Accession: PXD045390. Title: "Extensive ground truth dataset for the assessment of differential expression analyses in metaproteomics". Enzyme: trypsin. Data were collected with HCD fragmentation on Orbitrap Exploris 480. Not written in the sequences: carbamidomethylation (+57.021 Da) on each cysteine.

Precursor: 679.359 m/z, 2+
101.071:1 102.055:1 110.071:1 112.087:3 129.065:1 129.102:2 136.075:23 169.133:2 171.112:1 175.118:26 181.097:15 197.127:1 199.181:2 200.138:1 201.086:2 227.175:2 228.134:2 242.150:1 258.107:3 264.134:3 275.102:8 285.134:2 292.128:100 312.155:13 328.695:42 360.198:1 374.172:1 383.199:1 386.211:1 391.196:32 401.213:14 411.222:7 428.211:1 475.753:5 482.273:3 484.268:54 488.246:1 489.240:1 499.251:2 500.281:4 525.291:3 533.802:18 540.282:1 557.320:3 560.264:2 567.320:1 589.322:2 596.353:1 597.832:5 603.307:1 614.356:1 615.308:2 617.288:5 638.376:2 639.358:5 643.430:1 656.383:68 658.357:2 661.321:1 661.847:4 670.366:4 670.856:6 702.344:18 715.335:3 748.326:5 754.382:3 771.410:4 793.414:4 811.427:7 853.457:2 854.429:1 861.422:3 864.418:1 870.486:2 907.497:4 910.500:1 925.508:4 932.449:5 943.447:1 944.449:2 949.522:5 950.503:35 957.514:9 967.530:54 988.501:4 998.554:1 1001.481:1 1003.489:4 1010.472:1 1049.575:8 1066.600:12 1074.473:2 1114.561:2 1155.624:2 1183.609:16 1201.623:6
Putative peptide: YQVPVDVRPER (90%)
Formula: C60H96N18O18
Theoretical neutral mass: 1356.7150 Da
Backbone bonds with an ion: 9 of 10
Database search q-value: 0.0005
Measured neutral mass: 1356.703 Da
Stretches of unproven order: P9-E10
Annotation:
mz,ion
175.12,y1
401.21,y3
557.32,y4
656.38,y5
328.70,y5^2
771.41,y6
386.21,y6^2
967.53,y8
484.27,y8^2
1066.60,y9
533.80,y9^2
597.83,y10^2
292.13,b2
391.20,b3
488.25,b4
702.34,b6
957.51,b8
1183.61,b10
383.20,y3-H2O
540.28,y4-NH3
638.38,y5-H2O
639.36,y5-NH3
754.38,y6-NH3
853.46,y7-NH3
949.52,y8-H2O
950.50,y8-NH3
475.75,y8-NH3^2
1049.58,y9-NH3
525.29,y9-NH3^2
589.32,y10-NH3^2
275.10,b2-NH3
374.17,b3-NH3
264.13,a2
670.86,precursor-NH3^2
169.13,internal VP-CO
197.13,internal VP
200.14,internal QV-CO
228.13,internal QV
312.16,internal PVD
411.22,internal VPVD
482.27,internal VRPE
567.32,internal PVDVR
101.07,imm Q
102.06,imm E
112.09,imm R-NH3
136.08,imm Y